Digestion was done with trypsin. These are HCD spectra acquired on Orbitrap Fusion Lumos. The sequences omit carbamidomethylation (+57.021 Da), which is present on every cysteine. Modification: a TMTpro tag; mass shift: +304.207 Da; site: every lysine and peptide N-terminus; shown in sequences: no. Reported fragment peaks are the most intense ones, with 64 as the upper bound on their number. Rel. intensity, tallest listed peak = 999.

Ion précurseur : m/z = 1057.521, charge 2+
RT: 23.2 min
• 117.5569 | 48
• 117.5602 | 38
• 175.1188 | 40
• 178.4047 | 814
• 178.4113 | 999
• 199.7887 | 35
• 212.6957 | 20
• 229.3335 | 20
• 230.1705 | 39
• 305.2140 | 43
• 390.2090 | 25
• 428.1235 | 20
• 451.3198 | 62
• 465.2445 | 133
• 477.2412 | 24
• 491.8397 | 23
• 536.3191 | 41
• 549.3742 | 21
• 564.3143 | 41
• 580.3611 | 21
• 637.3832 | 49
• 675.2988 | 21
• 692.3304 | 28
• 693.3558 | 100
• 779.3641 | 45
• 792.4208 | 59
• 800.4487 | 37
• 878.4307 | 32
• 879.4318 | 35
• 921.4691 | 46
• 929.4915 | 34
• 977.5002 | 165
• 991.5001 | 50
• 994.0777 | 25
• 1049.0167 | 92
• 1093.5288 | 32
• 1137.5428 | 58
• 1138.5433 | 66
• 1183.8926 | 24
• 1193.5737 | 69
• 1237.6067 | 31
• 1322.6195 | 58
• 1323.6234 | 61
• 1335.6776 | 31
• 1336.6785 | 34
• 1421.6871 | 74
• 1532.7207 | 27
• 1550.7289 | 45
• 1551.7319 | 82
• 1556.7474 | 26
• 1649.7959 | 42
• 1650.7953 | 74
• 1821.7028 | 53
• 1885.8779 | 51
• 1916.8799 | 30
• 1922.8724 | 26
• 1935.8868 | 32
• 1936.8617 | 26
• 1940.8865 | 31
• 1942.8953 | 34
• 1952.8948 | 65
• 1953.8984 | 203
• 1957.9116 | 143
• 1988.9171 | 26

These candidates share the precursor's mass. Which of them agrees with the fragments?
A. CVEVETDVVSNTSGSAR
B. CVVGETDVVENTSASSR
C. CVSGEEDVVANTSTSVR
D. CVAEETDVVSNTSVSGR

Option A. Ion types: b and y; matched: 19 for A, 5 for B, 5 for C and 5 for D.

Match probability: 0.99
Annotated peaks: 977.5002 = y10, 465.2445 = b1, 693.3558 = b3, 1049.0167 = parent-NH3++, 1551.7319 = y15 iso1, 1421.6871 = y14, 1650.7953 = y16 iso1, 1193.5737 = y12, 1138.5433 = b7 iso1, 1323.6234 = y13 iso1, 792.4208 = b4, 1322.6195 = y13, 1137.5428 = b7, 921.4691 = b5, 779.3641 = y8, 1550.7289 = y15, 305.2140 = cleaved tag, 1649.7959 = y16, 536.3191 = a2, 564.3143 = b2, 175.1188 = y1, 879.4318 = y9 iso1, 1336.6785 = b9 iso1, 878.4307 = y9, 1335.6776 = b9, 692.3304 = y7, 1532.7207 = y15-H2O, 390.2090 = y4, 477.2412 = y5, 675.2988 = y7-NH3